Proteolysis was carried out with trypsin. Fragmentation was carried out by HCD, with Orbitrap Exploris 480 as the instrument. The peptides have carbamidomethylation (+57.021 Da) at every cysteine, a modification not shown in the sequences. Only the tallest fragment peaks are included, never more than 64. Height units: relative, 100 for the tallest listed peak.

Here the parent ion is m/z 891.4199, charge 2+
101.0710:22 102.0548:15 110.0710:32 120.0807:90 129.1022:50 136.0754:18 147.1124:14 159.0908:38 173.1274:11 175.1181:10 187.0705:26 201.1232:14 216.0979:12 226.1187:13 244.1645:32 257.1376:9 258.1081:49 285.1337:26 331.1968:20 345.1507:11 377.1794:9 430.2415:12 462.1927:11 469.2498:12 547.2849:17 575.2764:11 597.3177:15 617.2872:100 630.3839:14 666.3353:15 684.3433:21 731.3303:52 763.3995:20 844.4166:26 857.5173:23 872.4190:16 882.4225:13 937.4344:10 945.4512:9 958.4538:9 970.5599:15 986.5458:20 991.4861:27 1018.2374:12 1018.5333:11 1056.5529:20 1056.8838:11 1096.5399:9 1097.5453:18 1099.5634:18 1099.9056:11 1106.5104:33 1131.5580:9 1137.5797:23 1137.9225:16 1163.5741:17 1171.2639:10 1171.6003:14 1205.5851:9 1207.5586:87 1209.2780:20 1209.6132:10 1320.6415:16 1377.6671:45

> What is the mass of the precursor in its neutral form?
1780.825 Da, i.e. (m/z − 1.00728) × 2.

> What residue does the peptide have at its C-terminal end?
K (lysine).

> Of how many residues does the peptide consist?
The peptide is 17 residues long.

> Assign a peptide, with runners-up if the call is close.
{"GEAFGITDFINPGDSNK": 0.99}

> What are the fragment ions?
102.0548: immonium E
120.0807: immonium F
129.1022: y1-H2O
147.1124: y1
187.0705: b2
258.1081: b3
462.1927: b5
547.2849: a6
575.2764: b6
617.2872: y6
731.3303: y7
844.4166: y8
882.4225: p-H2O++
991.4861: y9
1106.5104: y10
1207.5586: y11
1320.6415: y12
1377.6671: y13

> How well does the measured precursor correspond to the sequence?
Using the theoretical m/z of 891.4207, one obtains an error of -0.9 ppm.

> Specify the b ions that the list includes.
b2, b3, b5 and b6.

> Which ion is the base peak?
The peak at m/z 617.2872 comes from y6, that is, the last 6 residues (PGDSNK), charge 1+.

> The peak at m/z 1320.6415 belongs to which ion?
The peak at m/z 1320.6415 belongs to y12, i.e. the last 12 residues (ITDFINPGDSNK), charge 1+.